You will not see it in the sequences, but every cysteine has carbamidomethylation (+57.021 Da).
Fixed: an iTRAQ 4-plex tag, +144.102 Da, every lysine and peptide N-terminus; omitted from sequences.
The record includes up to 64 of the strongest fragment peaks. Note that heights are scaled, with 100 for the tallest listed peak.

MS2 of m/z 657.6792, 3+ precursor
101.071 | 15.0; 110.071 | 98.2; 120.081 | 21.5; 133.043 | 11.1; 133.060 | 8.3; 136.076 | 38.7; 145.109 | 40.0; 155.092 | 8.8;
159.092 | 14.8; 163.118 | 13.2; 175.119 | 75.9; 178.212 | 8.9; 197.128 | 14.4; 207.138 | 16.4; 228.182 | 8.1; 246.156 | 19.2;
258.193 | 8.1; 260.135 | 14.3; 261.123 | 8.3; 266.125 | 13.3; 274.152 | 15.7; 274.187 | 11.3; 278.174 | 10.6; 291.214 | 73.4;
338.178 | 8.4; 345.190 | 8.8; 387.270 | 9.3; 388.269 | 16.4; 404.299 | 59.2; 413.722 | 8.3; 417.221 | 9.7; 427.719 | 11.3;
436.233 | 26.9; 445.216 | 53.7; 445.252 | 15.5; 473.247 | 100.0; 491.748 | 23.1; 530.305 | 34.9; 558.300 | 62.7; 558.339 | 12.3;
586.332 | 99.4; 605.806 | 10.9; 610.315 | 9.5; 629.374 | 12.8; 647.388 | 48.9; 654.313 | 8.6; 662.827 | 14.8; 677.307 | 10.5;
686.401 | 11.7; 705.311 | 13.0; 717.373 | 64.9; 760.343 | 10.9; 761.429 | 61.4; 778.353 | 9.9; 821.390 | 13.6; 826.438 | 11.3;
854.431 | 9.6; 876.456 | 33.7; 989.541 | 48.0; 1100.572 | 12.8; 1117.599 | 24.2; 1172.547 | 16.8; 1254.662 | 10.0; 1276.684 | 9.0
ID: EAQIMHQLDNPYIVR (secure)
Monoisotopic mass: 1970.0166 Da
Precursor error: -0.4 ppm
Explained intensity: 61%
Bonds covered: 13 of 14
Organism: Mus musculus
Residues the ladder does not order: P11-Y12
Peak labels:
y1+ 175.119
y2+ 274.187
y3+ 387.270
y5+ 647.388
y6+ 761.429
y7+ 876.456
y8+ 989.541
y9+ 1117.599
y10+ 1254.662
b1+ 274.152
b2+ 345.190
b3+ 473.247
b4+ 586.332
b5+ 717.373
b6+ 854.431
b6++ 427.719
b7++ 491.748
b9++ 605.806
b10++ 662.827
y9-NH3+ 1100.572
b10-NH3++ 654.313
a1+ 246.156
a3+ 445.252
a4+ 558.339
a6+ 826.438
int(PY) 261.123
int(HQ) 266.125
imm. Q 101.071
imm. H 110.071
imm. Y 136.076
intact tag 145.109

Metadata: The sample was prepared from Mus musculus. Sample conditions: material: sperm; itraq mix: Cmtm4 knockout and wild type. Proteolysis was carried out with trypsin. Mass spectrometer: Q Exactive.